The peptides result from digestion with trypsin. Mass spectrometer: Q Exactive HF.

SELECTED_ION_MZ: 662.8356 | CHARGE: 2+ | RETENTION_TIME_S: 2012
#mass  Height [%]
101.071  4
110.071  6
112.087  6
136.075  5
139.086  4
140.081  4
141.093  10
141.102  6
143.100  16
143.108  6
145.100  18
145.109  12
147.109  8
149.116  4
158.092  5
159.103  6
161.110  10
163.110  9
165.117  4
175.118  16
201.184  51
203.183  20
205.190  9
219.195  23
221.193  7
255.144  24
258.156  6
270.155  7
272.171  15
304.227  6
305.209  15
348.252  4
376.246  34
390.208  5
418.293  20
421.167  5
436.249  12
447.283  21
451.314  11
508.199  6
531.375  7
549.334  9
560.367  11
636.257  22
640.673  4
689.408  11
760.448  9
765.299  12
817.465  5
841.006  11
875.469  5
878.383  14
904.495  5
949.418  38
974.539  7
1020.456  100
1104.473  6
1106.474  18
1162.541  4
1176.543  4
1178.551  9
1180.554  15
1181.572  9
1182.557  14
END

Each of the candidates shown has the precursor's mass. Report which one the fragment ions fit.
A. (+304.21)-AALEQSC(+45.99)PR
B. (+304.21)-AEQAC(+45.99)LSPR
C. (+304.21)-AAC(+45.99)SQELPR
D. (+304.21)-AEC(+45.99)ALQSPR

A: (+304.21)-AALEQSC(+45.99)PR.

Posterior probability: 0.99
Assigned peaks: 101.071 imm Q, 112.087 imm R-NH3, 158.092 y1-NH3, 175.118 y1, 255.144 y2-NH3, 272.171 y2, 305.209 whole tag, 348.252 a1, 376.246 b1, 421.167 y3, 447.283 b2, 508.199 y4, 560.367 b3, 636.257 y5, 689.408 b4, 765.299 y6, 817.465 b5, 878.383 y7, 904.495 b6, 949.418 y8